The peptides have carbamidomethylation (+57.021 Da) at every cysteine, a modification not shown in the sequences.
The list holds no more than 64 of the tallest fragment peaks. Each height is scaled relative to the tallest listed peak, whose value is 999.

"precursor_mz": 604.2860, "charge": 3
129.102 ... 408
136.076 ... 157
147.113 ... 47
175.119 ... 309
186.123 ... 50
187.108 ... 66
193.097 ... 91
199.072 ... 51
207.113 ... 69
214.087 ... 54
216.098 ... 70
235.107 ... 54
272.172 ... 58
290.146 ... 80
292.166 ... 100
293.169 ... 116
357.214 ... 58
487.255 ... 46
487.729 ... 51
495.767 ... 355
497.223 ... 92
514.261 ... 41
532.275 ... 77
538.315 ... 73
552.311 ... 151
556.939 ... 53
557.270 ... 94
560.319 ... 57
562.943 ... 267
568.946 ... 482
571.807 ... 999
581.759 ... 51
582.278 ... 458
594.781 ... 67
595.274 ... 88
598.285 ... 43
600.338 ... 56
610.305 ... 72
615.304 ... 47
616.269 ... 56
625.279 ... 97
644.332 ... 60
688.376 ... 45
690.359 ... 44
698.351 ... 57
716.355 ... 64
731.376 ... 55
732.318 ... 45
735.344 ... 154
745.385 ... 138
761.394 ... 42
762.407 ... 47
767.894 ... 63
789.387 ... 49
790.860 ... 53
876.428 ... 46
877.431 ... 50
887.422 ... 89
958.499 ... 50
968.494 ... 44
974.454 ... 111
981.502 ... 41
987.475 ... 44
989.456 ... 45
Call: no reliable match
Precursor neutral mass: 1809.836 Da

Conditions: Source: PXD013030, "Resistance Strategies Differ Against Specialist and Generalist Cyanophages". Recorded for this sample: organism: Synechococcus; treatment: cyanophage infection. Digestion enzyme: trypsin. Instrument: Q Exactive, HCD.